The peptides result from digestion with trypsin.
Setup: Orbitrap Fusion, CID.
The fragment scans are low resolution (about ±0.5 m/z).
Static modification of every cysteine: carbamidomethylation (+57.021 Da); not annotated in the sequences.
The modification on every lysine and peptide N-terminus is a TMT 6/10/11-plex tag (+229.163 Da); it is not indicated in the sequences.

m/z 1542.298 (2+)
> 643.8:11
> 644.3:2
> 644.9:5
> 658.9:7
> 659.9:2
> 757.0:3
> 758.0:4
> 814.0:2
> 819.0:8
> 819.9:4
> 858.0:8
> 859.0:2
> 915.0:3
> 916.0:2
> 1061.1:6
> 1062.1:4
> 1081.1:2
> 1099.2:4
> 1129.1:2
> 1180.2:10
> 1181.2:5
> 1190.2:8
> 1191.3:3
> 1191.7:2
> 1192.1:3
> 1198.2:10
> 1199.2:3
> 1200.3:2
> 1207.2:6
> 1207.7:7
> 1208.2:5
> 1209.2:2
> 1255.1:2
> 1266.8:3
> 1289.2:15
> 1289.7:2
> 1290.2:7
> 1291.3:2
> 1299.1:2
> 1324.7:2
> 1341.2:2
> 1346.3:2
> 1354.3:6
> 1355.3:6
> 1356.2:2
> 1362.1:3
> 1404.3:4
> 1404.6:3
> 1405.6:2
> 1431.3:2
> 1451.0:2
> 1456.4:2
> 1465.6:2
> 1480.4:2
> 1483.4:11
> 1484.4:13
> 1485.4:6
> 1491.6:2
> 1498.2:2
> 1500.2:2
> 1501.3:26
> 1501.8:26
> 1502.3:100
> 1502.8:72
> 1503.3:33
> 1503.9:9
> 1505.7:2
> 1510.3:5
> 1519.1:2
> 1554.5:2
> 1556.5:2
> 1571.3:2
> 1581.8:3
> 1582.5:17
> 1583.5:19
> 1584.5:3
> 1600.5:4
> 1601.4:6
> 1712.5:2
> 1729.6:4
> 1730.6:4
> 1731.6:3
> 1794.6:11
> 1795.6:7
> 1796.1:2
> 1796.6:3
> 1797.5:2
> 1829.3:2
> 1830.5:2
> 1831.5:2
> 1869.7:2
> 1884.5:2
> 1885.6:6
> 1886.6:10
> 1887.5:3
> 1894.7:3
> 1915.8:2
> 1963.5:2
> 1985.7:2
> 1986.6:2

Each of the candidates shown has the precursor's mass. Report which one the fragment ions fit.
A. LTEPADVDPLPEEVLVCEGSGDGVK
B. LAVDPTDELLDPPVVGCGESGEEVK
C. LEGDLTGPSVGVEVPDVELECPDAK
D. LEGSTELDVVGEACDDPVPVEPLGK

Best fit: C
Matching b and y ions: 1 for A, 2 for B, 21 for C and 2 for D.

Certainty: 99%
Peak assignments: 643.8 -> b4; 658.9 -> y4; 659.9 -> y4 13C; 757.0 -> b5; 819.0 -> y5; 819.9 -> y5 13C; 858.0 -> b6; 859.0 -> b6 13C; 915.0 -> b7; 916.0 -> b7 13C; 1061.1 -> y7; 1062.1 -> y7 13C; 1081.1 -> b9-H2O; 1099.2 -> b9; 1180.2 -> b10-H2O; 1181.2 -> b10-H2O 13C; 1190.2 -> y8; 1191.3 -> y8 13C; 1198.2 -> b10; 1199.2 -> b10 13C; 1289.2 -> y9; 1354.3 -> b12; 1355.3 -> b12 13C; 1404.3 -> y10; 1483.4 -> b13; 1484.4 -> y11-NH3; 1485.4 -> y11-NH3 13C; 1501.3 -> y11; 1582.5 -> b14; 1583.5 -> y12-NH3; 1584.5 -> y12-NH3 13C; 1600.5 -> y12; 1729.6 -> y13; 1730.6 -> y13 13C; 1794.6 -> b16; 1795.6 -> b16 13C; 1885.6 -> y15